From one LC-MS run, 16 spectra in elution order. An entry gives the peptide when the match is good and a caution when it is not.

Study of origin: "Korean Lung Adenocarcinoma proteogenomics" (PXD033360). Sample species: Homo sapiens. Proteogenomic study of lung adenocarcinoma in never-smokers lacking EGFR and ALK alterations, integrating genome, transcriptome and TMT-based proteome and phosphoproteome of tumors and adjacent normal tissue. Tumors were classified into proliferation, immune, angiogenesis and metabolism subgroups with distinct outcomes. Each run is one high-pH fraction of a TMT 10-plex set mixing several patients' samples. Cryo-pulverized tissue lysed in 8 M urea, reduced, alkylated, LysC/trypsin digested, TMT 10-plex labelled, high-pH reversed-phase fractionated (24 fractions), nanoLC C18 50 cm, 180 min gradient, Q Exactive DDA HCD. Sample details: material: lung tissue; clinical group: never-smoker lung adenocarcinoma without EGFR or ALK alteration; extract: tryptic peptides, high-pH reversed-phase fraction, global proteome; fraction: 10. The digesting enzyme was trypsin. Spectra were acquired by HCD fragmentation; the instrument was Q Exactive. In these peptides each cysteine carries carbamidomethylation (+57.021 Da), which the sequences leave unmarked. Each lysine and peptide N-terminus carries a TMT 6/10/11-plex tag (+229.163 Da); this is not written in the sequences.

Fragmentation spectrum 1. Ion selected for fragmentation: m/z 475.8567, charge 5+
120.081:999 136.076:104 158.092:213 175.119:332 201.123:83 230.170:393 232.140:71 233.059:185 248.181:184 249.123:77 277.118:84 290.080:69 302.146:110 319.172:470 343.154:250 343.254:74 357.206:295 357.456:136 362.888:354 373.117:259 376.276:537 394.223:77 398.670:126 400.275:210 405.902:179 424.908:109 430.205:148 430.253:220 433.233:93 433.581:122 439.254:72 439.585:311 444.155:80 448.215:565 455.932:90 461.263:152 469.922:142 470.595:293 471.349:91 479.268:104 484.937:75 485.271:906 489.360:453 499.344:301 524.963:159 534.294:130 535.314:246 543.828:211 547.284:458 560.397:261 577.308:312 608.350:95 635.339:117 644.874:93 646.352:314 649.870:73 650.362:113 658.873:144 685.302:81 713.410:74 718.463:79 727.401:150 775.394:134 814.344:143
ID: RPMKDETHFEVVESGR
Certainty: very high, 98%
Competing matches: none found
Cleavages seen: 11 of 15 | Organism: Homo sapiens | Observed mass: 2374.247 Da
Matched peaks:
120.081	imm. F
158.092	y1-17
175.119	y1
230.170	intact tag
232.140	y2
249.123	internal FE-28
277.118	internal FE
302.146	y3-17
319.172	y3
362.888	b5(3+)
405.902	b6(3+)
430.205	y4-18
439.585	b7(3+)
448.215	y4
485.271	b8(3+)
534.294	b9(3+)
535.314	b5-17(2+)
543.828	b5(2+)
547.284	y5
577.308	b10(3+)
608.350	b6(2+)
646.352	y6
649.870	b7-18(2+)
650.362	b7-17(2+)
658.873	b7(2+)
727.401	b8(2+)
775.394	y7

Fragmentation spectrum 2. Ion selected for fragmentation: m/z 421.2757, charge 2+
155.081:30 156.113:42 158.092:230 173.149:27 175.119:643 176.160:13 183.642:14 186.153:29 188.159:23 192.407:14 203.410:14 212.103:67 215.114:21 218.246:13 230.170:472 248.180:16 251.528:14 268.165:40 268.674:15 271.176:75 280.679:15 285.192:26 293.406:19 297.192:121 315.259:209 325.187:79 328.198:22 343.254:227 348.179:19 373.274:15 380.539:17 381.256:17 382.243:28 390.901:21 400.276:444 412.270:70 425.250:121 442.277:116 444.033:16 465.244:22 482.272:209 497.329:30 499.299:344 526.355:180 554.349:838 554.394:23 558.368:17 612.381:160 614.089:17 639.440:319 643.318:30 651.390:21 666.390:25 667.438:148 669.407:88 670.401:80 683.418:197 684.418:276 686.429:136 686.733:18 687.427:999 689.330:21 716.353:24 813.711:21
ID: unassigned
Observed mass: 840.537 Da

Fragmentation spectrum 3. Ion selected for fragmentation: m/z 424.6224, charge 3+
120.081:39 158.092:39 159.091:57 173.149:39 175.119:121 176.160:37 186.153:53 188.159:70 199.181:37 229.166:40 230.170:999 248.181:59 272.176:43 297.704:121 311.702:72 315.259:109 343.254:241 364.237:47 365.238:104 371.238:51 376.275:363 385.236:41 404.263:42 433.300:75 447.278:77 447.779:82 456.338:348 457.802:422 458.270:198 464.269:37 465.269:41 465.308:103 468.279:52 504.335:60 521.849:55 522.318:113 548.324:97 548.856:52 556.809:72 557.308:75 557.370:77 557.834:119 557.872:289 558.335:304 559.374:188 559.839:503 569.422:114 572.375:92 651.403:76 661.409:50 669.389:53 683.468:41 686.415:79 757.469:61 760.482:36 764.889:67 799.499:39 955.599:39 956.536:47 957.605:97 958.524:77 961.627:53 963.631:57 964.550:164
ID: ILLNGRK
Certainty: moderate, 75%
Competing matches: none found
Observed mass: 1270.845 Da
Matched peaks:
230.170	intact tag
315.259	a1
343.254	b1
376.275	y1
456.338	b2
465.308	y6(2+)
569.422	b3
572.375	y3-17
683.468	b4
686.415	y4-17
799.499	y5-17

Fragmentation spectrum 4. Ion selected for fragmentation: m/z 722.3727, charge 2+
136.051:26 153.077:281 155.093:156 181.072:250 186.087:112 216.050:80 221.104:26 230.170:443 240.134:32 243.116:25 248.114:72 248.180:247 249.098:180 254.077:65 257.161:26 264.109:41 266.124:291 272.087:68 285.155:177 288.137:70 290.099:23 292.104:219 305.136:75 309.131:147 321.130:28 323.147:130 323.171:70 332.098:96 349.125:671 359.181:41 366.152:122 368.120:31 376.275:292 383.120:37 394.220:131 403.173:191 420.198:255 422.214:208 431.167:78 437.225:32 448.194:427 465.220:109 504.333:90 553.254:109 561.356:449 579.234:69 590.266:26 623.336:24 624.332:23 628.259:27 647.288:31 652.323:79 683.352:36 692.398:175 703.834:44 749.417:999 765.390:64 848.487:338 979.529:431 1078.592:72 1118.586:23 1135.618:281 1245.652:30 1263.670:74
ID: unknown
Observed mass: 1442.731 Da

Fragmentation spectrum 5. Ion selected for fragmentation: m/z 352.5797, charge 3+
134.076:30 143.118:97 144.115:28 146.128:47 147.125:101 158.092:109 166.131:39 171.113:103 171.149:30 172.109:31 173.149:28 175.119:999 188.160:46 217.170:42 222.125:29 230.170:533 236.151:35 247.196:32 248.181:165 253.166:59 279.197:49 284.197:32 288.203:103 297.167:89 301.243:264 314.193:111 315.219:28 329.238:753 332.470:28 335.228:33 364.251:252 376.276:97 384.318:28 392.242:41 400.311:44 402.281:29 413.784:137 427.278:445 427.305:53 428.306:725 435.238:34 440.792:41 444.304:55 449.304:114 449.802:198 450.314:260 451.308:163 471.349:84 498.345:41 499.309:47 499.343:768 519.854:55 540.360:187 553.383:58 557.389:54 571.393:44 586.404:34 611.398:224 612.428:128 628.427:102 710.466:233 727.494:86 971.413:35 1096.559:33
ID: VVALLRR
Certainty: moderate, 80%
Competing matches: none found
Observed mass: 1054.717 Da
Matched peaks:
143.118	internal VA-28
158.092	y1-17
171.113	internal VA
175.119	y1
230.170	intact tag
279.197	y4(2+)
284.197	internal VAL
301.243	a1
314.193	y2-17
329.238	b1
364.251	y6(2+)
400.311	a2
427.278	y3-17
428.306	b2
444.304	y3
471.349	a3
499.343	b3
540.360	y4-17
557.389	y4
611.398	y5-17
612.428	b4
628.427	y5
710.466	y6-17
727.494	y6

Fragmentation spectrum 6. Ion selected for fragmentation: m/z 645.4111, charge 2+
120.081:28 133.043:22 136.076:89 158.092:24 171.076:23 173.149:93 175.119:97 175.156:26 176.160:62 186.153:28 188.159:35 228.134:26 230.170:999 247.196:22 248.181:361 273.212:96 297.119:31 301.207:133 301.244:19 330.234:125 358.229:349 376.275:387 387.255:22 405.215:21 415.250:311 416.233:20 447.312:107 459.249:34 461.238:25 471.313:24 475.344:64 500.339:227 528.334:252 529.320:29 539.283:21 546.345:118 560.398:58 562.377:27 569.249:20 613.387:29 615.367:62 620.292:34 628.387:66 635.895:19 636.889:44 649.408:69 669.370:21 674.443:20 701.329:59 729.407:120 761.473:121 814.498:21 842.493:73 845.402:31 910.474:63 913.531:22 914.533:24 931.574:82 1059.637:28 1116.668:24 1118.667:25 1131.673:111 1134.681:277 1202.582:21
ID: none found
Observed mass: 1288.808 Da

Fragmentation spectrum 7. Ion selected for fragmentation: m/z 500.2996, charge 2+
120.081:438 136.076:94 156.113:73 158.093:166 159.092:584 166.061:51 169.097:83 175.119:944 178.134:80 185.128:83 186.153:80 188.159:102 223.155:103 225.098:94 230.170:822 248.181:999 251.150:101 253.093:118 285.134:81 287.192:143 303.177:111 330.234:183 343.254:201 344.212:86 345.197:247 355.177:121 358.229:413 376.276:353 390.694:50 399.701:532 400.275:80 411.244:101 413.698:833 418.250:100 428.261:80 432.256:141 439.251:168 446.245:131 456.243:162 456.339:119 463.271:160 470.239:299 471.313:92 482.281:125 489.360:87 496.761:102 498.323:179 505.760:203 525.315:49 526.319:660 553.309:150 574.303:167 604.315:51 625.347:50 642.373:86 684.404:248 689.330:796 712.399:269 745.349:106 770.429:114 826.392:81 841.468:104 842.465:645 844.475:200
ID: GAPAWLR
Certainty: moderate, 70%
Competing matches: none found
Observed mass: 998.585 Da
Matched peaks:
158.093	y1-17
159.092	imm. W
175.119	y1
230.170	intact tag
287.192	b1
330.234	a2
355.177	internal PAW
358.229	b2
498.323	a4
526.319	b4
625.347	y5-17
642.373	y5
684.404	a5
712.399	b5

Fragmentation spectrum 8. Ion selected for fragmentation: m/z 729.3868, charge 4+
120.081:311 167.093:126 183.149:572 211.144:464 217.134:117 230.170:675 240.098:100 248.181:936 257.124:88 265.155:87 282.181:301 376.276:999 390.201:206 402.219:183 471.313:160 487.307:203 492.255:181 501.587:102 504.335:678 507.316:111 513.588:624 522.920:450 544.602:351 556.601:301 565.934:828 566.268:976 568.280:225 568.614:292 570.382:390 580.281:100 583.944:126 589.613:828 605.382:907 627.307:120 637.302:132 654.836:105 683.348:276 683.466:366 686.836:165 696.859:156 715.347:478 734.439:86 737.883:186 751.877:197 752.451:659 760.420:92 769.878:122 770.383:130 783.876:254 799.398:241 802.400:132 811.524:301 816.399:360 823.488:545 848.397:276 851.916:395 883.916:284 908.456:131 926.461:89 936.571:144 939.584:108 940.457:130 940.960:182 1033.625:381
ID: unassigned
Observed mass: 2913.518 Da

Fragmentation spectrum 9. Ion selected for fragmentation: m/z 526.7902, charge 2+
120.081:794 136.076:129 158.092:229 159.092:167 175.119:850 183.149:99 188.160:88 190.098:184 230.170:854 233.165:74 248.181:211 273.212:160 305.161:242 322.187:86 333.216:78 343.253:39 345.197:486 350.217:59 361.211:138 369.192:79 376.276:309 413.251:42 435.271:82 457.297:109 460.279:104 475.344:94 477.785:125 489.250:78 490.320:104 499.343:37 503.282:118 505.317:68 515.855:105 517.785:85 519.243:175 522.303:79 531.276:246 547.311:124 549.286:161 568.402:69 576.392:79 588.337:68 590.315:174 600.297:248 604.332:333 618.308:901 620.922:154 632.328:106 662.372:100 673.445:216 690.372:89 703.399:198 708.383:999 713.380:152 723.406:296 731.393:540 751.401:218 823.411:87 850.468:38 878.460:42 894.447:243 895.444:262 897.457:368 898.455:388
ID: none found
Observed mass: 1051.566 Da
Part of the spectrum fits: MVSGFIPLKPTVK, 4+, precursor 526.83. Ions: y1 376.276, b2 460.279, y2 475.344, b3 547.311, y3 576.392, b4 604.332, y4 673.445, b5 751.401

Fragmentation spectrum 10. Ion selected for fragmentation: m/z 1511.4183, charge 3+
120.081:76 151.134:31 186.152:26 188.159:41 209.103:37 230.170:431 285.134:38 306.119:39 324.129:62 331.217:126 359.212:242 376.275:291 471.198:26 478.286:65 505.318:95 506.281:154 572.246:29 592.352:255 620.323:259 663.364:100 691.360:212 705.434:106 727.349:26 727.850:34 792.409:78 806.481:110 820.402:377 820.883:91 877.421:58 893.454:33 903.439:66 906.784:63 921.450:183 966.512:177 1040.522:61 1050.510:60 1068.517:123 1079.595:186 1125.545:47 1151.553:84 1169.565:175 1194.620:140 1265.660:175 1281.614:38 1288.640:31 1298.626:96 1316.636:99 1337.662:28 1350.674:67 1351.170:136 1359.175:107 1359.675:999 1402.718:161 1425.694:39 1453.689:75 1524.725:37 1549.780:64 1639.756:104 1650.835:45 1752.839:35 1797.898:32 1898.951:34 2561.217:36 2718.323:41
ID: unassigned
Observed mass: 4531.233 Da

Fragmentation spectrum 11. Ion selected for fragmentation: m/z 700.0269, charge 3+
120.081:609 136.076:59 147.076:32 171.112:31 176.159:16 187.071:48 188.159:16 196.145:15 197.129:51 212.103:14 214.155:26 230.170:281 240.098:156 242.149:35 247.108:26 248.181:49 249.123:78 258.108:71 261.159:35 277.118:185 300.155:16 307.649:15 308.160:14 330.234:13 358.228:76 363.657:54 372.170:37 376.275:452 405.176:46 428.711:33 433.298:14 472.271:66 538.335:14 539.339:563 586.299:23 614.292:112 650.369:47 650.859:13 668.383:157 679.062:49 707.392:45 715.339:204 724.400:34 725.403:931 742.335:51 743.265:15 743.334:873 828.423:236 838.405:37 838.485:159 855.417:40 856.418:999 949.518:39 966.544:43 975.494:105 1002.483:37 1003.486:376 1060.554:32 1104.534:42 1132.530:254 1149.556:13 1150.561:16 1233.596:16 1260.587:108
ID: unidentified
Observed mass: 2097.059 Da

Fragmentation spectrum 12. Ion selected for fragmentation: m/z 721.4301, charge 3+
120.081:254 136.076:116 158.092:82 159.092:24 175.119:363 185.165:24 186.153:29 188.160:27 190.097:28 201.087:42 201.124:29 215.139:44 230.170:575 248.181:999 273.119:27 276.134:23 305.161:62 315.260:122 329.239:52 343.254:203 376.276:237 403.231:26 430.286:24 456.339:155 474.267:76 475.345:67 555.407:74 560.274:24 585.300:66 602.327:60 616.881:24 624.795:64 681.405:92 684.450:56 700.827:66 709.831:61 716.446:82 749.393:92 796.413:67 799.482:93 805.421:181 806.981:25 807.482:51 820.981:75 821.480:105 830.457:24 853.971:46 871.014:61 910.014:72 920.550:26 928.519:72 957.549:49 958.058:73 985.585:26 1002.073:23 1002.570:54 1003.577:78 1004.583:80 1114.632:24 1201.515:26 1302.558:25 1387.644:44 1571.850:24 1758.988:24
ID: unknown
Observed mass: 2161.268 Da

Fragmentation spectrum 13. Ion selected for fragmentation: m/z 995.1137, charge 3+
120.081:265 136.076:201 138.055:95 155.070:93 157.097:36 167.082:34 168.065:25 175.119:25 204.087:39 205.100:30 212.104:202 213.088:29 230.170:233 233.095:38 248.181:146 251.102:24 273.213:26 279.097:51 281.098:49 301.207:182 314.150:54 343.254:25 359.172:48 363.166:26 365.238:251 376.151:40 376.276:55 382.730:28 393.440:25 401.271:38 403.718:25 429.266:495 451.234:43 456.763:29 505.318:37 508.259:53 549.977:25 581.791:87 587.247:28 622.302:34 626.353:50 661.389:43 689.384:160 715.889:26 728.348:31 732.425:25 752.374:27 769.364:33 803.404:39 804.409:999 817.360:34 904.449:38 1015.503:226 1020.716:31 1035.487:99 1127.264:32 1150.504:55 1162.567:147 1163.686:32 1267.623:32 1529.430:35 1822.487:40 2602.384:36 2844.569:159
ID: not identified
Observed mass: 2982.319 Da

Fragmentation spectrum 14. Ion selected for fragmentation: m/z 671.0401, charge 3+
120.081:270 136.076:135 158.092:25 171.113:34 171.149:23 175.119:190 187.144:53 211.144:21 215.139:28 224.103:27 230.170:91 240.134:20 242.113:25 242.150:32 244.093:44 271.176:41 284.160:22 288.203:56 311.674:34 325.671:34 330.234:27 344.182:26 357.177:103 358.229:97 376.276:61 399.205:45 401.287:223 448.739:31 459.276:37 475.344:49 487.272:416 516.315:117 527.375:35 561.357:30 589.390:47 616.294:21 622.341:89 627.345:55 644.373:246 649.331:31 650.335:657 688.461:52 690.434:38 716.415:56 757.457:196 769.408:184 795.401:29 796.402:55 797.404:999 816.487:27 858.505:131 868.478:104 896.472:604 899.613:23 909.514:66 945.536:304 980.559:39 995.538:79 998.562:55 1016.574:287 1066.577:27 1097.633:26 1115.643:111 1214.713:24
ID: unidentified
Observed mass: 2010.098 Da

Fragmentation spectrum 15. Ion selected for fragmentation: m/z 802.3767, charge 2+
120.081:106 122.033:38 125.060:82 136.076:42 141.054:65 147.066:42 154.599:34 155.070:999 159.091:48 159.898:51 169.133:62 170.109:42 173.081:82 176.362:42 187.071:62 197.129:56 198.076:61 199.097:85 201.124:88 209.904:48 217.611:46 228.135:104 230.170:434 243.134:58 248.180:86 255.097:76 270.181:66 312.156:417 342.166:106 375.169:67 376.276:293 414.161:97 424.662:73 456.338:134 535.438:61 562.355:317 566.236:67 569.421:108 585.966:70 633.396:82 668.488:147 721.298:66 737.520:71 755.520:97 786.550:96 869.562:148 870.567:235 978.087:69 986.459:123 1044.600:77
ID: no peptide assigned
Observed mass: 1602.739 Da

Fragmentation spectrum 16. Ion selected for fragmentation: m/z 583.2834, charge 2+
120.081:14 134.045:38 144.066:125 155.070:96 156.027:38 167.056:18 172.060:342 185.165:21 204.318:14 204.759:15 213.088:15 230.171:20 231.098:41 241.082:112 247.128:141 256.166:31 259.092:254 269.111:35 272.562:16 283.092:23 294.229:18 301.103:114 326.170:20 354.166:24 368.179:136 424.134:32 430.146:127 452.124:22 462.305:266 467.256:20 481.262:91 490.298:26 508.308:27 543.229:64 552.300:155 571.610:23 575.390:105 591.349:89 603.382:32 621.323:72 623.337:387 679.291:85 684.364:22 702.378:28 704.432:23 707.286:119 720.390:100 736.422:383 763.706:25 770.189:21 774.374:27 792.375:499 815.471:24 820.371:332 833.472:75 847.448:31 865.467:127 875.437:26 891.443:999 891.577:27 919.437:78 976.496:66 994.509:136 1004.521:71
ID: unidentified
Observed mass: 1164.552 Da